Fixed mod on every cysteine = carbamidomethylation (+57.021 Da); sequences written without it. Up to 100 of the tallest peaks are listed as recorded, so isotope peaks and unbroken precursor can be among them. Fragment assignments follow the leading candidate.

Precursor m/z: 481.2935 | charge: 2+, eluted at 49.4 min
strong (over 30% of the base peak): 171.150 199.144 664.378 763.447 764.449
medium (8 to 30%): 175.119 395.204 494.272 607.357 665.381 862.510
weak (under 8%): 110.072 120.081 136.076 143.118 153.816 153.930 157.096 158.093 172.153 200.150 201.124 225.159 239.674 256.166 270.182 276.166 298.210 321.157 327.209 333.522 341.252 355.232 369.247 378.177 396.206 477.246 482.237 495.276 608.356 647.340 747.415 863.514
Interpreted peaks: 763.447 y7, 171.150 a2, 664.378 y6, 199.144 b2, 764.449 y7 13C, 494.272 y4, 665.381 y6 13C, 395.204 y3, 607.357 y5, 862.510 y8, 175.119 y1, 270.182 int(VGI), 172.153 a2 13C, 378.177 y3-NH3, 136.076 imm. Y, 477.246 y4-NH3, 369.247 int(VVGI), 256.166 int(VVG), 321.157 y2-NH3, 355.232 b4, 863.514 y8 13C, 495.276 y4 13C, 157.096 int(VG), 158.093 y1-NH3, 200.150 b2 13C, 608.356 y5 13C, 396.206 y3 13C, 298.210 b3
Possible identities:
  VVVGIVGYR, confident
Formula: C45H76N12O11 | Calculated mass: 960.5757 Da | Mass error: -3.3 ppm | Intensity explained: 95% | Bonds covered: 7 of 8 | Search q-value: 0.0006 | Observed mass: 960.572 Da

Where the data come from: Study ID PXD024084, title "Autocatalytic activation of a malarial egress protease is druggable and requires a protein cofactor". This one is from Plasmodium falciparum 3D7. The proteins underwent trypsin digestion. Tandem mass spectra were obtained on Orbitrap Fusion Lumos by means of HCD fragmentation.